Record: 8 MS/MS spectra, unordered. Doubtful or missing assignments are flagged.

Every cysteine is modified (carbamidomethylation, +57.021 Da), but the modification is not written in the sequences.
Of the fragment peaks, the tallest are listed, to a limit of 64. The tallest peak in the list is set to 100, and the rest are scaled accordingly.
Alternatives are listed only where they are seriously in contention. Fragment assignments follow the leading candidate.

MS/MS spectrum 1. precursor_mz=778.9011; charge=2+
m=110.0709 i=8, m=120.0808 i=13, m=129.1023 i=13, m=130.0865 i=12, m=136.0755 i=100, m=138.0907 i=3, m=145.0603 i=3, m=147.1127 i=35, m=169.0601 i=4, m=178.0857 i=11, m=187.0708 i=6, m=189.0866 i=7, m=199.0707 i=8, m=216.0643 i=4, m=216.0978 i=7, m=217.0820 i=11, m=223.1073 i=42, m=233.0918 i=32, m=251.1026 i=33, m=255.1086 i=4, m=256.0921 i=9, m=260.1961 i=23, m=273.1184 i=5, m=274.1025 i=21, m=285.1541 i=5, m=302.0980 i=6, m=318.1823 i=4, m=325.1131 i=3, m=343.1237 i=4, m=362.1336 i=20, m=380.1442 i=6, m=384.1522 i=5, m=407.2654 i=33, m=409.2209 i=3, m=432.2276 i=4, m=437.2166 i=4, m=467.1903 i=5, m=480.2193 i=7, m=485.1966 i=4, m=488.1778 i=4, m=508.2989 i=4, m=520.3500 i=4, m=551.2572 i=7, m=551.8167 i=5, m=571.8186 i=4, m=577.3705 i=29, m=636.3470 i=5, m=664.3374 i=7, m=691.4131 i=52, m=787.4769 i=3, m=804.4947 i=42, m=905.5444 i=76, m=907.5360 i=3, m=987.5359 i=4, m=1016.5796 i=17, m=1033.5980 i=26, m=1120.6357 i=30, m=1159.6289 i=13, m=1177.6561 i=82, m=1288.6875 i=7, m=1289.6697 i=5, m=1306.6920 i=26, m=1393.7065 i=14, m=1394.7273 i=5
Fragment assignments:
147.1127 → y1
260.1961 → y2
407.2654 → y3
520.3500 → y4
577.3705 → y5
691.4131 → y6
804.4947 → y7
905.5444 → y8
1033.5980 → y9
1120.6357 → y10
1177.6561 → y11
1306.6920 → y12
251.1026 → b2
380.1442 → b3
129.1023 → y1-H2O
130.0865 → y1-NH3
787.4769 → y7-NH3
1016.5796 → y9-NH3
508.2989 → y9-H2O^2
551.8167 → y10-H2O^2
1288.6875 → y12-H2O
1289.6697 → y12-NH3
233.0918 → b2-H2O
362.1336 → b3-H2O
223.1073 → a2
145.0603 → int. GS
169.0601 → int. EG-H2O
187.0708 → int. EG
189.0866 → int. SE-CO
199.0707 → int. SE-H2O
216.0978 → int. SQ
217.0820 → int. SE
255.1086 → int. GSQ-H2O
256.0921 → int. SEG-H2O
273.1184 → int. GSQ
274.1025 → int. SEG
285.1541 → int. LNG
318.1823 → int. GLF
120.0808 → immonium F
136.0755 → immonium Y
Sequences that fit:
- YSEGSQTLNGLFIK (high, 99%)
Bonds covered: 12 of 13
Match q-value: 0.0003
Measured neutral mass: 1555.788 Da

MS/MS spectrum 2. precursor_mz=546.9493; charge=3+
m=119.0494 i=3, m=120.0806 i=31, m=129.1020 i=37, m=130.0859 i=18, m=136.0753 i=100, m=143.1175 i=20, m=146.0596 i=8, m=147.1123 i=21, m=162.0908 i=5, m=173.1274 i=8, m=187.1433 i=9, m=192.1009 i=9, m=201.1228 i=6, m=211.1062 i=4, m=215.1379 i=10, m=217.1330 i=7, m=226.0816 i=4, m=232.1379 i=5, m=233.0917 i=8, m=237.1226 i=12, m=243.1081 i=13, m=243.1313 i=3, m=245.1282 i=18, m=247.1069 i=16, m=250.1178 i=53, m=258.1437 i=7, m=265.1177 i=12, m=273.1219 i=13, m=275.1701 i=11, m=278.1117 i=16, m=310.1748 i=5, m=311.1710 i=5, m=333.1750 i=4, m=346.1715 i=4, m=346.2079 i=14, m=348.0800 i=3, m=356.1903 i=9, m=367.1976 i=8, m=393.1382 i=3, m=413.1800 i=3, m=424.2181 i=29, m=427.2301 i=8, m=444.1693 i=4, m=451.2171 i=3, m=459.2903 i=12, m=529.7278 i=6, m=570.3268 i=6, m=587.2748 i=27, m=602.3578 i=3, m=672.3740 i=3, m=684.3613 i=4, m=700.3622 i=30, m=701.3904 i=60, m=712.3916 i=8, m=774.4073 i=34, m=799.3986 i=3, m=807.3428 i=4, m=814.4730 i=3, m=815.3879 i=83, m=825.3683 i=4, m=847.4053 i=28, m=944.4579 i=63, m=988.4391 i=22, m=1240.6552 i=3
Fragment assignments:
147.1123 → y1
275.1701 → y2
346.2079 → y3
459.2903 → y4
701.3904 → y6
814.4730 → y7
265.1177 → b2
451.2171 → b4
129.1020 → y1-H2O
130.0859 → y1-NH3
258.1437 → y2-NH3
570.3268 → y5-NH3
684.3613 → y6-NH3
247.1069 → b2-H2O
346.1715 → b3-H2O
807.3428 → b8-H2O
237.1226 → a2
356.1903 → int. INQ
427.2301 → int. NQIA
136.0753 → immonium Y
Sequences that fit:
- YTVSSGETINQIAQK (high, 99%)
Bonds covered: 8 of 14
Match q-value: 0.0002
Measured neutral mass: 1637.826 Da

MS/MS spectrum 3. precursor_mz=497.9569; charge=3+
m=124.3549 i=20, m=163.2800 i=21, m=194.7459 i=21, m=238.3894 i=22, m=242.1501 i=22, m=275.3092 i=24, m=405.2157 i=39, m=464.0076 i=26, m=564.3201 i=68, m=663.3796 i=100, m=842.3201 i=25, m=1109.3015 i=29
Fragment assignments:
564.3201 → y5
663.3796 → y6
242.1501 → b2
405.2157 → b3
Sequences that fit:
- LQYITPIVGVNFK (fairly high, 90%)
Bonds covered: 4 of 12
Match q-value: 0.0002
Measured neutral mass: 1490.849 Da

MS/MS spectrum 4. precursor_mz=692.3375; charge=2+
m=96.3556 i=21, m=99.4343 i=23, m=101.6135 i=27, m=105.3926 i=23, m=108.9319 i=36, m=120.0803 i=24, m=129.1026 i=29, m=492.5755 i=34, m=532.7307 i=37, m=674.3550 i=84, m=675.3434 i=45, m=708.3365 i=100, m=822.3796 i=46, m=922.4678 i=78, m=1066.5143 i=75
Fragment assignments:
708.3365 → y6
922.4678 → y8
1066.5143 → y10
Sequences that fit:
- IGM(ox)GSTIYQGANR (fairly high, 90%)
Bonds covered: 3 of 12
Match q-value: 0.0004
Measured neutral mass: 1382.660 Da

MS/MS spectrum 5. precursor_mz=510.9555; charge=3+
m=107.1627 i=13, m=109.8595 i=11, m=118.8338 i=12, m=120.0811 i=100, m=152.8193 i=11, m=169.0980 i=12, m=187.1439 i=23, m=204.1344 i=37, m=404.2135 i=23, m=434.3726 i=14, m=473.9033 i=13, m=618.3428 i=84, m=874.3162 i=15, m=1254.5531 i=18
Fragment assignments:
204.1344 → y2
404.2135 → y4
618.3428 → y6
169.0980 → b2
120.0811 → immonium F
Sequences that fit:
- APITVANFVTLAEGK (fairly high, 90%)
Bonds covered: 4 of 14
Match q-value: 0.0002
Measured neutral mass: 1529.845 Da

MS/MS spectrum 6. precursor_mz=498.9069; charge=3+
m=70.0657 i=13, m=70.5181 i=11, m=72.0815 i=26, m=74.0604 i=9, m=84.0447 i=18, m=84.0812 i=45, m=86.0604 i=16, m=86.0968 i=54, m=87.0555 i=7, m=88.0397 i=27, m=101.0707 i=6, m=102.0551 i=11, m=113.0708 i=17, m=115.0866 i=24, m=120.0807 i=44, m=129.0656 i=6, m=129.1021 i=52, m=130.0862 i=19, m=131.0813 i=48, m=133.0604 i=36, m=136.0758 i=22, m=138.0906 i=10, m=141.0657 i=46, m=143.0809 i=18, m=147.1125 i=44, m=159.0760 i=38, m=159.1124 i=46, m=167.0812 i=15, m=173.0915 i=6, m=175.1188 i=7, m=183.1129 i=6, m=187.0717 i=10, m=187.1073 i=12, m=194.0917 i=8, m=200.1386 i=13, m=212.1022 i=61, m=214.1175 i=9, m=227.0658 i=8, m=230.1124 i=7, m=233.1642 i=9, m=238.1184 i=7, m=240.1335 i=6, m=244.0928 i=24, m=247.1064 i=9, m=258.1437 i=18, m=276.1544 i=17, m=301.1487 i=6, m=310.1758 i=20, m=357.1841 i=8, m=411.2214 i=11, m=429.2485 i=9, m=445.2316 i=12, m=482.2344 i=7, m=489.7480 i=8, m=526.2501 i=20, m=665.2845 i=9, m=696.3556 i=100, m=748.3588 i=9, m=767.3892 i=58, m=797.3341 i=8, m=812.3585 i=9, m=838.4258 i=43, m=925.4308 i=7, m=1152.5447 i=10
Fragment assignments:
147.1125 → y1
74.0604 → y1^2
276.1544 → y2
797.3341 → y6
925.4308 → y7
1152.5447 → y9
244.0928 → b2
129.1021 → y1-H2O
130.0862 → y1-NH3
258.1437 → y2-H2O
227.0658 → b2-NH3
88.0397 → a1
72.0815 → immonium V
84.0447 → immonium E-H2O
84.0812 → immonium K-NH3
86.0968 → immonium L/I
87.0555 → immonium N
101.0707 → immonium Q
102.0551 → immonium E
136.0758 → immonium Y
Sequences that fit:
- DQVNIKENYDEK (high, 99%)
Bonds covered: 6 of 11
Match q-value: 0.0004
Measured neutral mass: 1493.699 Da

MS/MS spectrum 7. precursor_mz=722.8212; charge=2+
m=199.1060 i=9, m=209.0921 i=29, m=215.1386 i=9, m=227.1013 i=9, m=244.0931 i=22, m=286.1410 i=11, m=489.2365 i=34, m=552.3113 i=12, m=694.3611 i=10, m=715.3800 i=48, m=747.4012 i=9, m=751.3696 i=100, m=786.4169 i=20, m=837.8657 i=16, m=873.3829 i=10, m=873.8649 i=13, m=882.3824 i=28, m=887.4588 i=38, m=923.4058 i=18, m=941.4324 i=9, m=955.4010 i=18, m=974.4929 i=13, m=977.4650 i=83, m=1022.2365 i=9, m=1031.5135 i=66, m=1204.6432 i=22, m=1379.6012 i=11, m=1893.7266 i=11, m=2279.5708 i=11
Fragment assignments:
215.1386 → b2
923.4058 → b7
Sequences that fit:
- ITMNYWNTMDR (low, 60%)
Measured neutral mass: 1443.628 Da

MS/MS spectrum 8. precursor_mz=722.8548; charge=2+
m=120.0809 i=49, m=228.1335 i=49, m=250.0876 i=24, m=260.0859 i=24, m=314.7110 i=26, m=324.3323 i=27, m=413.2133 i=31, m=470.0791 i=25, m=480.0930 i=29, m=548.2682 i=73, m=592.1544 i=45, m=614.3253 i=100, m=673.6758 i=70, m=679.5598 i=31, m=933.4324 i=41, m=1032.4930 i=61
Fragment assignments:
548.2682 → y5
933.4324 → y8
1032.4930 → y9
228.1335 → b2
413.2133 → b4
Sequences that fit:
- LNNAVQEQGQDTK (fairly high, 90%)
Bonds covered: 4 of 12
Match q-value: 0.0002
Measured neutral mass: 1443.695 Da

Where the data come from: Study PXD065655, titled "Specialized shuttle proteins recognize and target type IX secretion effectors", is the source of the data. Source species: Flavobacterium johnsoniae. The study asks which PorP/SprF-like shuttle proteins recognize Type B C-terminal domains (CTDs) of type IX secretion substrates in Flavobacterium johnsoniae. Strains producing sfGFP fused to various CTDs, or periplasmic sfGFP as a control, were cross-linked and anti-GFP pull-downs were analysed by label-free quantitative proteomics, with three biological replicates each injected three times. Proteolytic enzyme: trypsin. Analysis was carried out on Q Exactive Plus. The peak lists were processed by MaxQuant, which moves fragments of known charge to their 1+ m/z.